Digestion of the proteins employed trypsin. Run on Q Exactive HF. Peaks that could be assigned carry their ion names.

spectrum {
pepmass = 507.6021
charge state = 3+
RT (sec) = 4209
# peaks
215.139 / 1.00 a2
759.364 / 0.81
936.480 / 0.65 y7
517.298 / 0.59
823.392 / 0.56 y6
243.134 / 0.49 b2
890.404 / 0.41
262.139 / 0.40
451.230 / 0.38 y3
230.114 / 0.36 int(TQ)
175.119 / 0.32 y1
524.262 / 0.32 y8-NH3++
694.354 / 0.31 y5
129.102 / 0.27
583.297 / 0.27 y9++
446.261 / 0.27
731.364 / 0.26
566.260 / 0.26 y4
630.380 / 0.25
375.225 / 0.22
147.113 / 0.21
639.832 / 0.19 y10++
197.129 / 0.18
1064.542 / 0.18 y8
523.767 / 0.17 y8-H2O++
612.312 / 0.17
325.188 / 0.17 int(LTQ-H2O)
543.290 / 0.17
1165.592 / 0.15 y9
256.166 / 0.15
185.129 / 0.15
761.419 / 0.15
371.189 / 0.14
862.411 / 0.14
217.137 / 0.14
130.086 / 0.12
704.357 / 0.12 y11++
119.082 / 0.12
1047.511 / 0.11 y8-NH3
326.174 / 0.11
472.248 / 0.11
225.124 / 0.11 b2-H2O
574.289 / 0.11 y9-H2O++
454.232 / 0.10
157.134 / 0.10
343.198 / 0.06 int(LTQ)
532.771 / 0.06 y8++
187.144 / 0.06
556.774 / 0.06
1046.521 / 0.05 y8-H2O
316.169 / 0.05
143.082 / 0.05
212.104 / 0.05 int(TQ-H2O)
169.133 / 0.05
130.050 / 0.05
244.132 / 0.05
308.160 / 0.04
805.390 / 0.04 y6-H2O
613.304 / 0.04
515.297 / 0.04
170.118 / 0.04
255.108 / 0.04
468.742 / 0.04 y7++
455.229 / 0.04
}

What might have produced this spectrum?
IELTQLEKDFER
Reliability: 99%

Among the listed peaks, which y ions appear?
y1, y3, y4, y5, y6, y7, y8, y9, y10 and y11.

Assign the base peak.
m/z 215.139 is due to a2, that is, the first 2 residues (IE), charge 1+, minus CO.

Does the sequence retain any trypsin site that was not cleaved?
Total missed: 1 (after K8).